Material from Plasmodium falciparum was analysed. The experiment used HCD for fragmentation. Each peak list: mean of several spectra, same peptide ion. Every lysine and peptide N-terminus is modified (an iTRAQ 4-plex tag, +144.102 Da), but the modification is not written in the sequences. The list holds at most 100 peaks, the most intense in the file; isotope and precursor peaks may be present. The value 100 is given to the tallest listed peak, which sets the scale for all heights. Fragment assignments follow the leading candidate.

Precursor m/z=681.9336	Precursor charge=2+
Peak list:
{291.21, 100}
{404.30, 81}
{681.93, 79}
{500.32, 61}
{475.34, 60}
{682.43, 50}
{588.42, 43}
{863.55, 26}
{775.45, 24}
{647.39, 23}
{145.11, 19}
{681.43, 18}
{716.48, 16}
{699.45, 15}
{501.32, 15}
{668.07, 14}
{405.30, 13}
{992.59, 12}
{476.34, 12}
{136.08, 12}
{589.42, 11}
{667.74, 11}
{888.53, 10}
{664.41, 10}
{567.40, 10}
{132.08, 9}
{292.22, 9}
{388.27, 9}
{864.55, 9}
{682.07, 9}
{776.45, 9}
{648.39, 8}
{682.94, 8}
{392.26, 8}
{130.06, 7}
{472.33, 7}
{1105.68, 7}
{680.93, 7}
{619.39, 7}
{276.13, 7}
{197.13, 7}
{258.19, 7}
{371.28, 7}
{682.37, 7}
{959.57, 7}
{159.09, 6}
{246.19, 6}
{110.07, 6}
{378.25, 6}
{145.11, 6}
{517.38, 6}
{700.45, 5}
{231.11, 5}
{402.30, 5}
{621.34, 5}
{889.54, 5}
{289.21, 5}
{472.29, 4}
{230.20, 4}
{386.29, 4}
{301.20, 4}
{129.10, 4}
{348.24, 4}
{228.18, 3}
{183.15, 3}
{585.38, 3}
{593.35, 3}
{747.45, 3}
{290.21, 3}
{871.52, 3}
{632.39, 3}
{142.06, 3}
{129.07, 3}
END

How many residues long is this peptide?
It has 9 residues.

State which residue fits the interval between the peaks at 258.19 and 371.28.
The spacing of 113.09 matches leucine or isoleucine (L/I), whose residue mass is 113.08.

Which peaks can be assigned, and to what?
ion	m/z
y1	291.21
y2	404.30
p++	681.93
b3	500.32
y3	475.34
p++ isotope	682.43
y4	588.42
y6	863.55
b5	775.45
b4	647.39
tag ion	145.11
y5	716.48
y5-NH3	699.45
b3 isotope	501.32
y2 isotope	405.30
y7	992.59
y3 isotope	476.34
y4 isotope	589.42
b6	888.53
y1 isotope	292.22
y6 isotope	864.55
b5 isotope	776.45
b4 isotope	648.39
p++ 2nd isotope	682.94
a3	472.33
y8	1105.68
a4	619.39
int. FQ	276.13
b1	258.19
b2	371.28
b7	959.57
y5-NH3 isotope	700.45
b6 isotope	889.54
a1	230.20
y2-H2O	386.29
a5	747.45

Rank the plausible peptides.
LLEFQLALK
Conf.: 99%

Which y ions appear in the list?
y1, y2, y3, y4, y5, y6, y7 and y8.

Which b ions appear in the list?
b1, b2, b3, b4, b5, b6 and b7.